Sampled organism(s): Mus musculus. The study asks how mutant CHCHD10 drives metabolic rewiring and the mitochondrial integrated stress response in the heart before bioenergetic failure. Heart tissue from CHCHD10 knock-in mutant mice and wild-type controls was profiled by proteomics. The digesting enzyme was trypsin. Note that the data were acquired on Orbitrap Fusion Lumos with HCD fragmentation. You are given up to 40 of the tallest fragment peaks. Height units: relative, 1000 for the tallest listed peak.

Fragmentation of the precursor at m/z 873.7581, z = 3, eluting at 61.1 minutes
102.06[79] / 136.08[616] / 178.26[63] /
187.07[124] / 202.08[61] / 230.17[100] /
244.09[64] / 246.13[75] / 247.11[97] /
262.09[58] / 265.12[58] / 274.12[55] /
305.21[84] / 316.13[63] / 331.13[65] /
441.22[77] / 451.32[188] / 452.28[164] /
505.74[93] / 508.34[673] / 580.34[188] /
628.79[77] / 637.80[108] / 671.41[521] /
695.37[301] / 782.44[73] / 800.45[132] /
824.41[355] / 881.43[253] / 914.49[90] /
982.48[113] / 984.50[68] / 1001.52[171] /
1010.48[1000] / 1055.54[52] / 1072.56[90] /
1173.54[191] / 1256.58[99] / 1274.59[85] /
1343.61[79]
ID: [TMTpro]-FQDEGEYTC[Carbamidomethyl]LASNEYGK[TMTpro] - 0.99
PTMs: a TMTpro tag on the N-terminus, carbamidomethylation on C9 and a TMTpro tag on K17 | Error: +2.6 ppm | Matched intensity: 90% | Bond coverage: 15 of 16 | Observed mass: 2618.252 Da | Order not shown by the fragments: C9-L10
Peaks accounted for:
| m/z | ion |
|---|---|
| 102.06 | imm(E) |
| 136.08 | imm(Y) |
| 187.07 | int(EG) |
| 202.08 | int(SN) |
| 244.09 | int(QD) |
| 246.13 | int(C[Carbamidomethyl]L-CO) |
| 247.11 | int(YT-H2O) |
| 262.09 | int(TC[Carbamidomethyl]) |
| 265.12 | int(YT) |
| 274.12 | int(C[Carbamidomethyl]L) |
| 305.21 | whole tag |
| 331.13 | int(SNE) |
| 451.32 | y1 |
| 452.28 | b1 |
| 508.34 | y2 |
| 580.34 | b2 |
| 671.41 | y3 |
| 695.37 | b3 |
| 782.44 | y4-H2O |
| 800.45 | y4 |
| 824.41 | b4 |
| 881.43 | b5 |
| 914.49 | y5 |
| 982.48 | a6 |
| 984.50 | y6-NH3 |
| 1001.52 | y6 |
| 1010.48 | b6 |
| 1055.54 | y7-NH3 |
| 1072.56 | y7 |
| 1173.54 | b7 |
| 1256.58 | b8-H2O |
| 1274.59 | b8 |